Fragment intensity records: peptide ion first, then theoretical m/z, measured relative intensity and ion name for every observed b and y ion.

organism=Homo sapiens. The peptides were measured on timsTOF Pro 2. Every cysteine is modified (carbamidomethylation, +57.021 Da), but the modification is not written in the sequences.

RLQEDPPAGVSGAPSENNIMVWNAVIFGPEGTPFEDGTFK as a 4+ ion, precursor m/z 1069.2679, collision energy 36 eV
294.1812	32	y2
395.2289	31	y3
398.2510	39	b3
452.2504	56	y4
470.7242	50	y8^2
482.7460	66	b9^2
527.2936	61	b4
532.2802	63	b10^2
567.2773	38	y5
604.3069	71	b12^2
639.8255	56	b13^2
642.3206	42	b5
662.8064	91	y12^2
691.3171	65	y13^2
696.3199	12	y6
731.8679	55	b15^2
764.8514	60	y14^2
796.3892	42	b16^2
821.3934	83	y15^2
853.4106	61	b17^2
870.9276	45	y16^2
906.4462	46	y17^2
907.4632	53	b8
940.4411	52	y8
964.4847	26	b9
966.9741	53	b19^2
1032.4944	30	b20^2
1041.4888	5	y9
1056.5073	64	y19^2
1063.5531	44	b10
1082.0286	100	b21^2
1098.5103	63	y10
1106.0415	62	y20^2
1150.5851	28	b11
1171.5618	44	y21^2
1175.0682	55	b22^2
1228.1038	56	y22^2
1232.0897	83	b23^2
1267.6083	52	b24^2
1278.6437	34	b13
1317.1425	48	b25^2
1324.6056	43	y12
1373.6844	45	b26^2
1375.6964	33	b14
1381.6271	71	y13
1447.2188	47	b27^2
1475.7295	29	b28^2
1498.7103	52	y27^2
1528.6954	13	y14
1606.2557	43	y30^2
1667.8116	24	b32^2

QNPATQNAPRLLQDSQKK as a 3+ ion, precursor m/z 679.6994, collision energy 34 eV
512.2463	66	b5
606.8566	100	y10^2
640.3049	51	b6
642.3751	87	y11^2
763.4259	75	y13^2
813.9497	96	y14^2
825.3849	55	b8
849.4683	86	y15^2
881.9452	33	b16^2
897.9947	81	y16^2

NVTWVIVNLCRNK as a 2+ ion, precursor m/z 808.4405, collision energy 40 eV
501.2456	100	b4
600.3140	33	b5
713.3981	45	b6
804.4145	39	y6
812.4665	33	b7
903.4829	24	y7
1016.5670	63	y8
1115.6354	21	y9
1469.7682	15	b12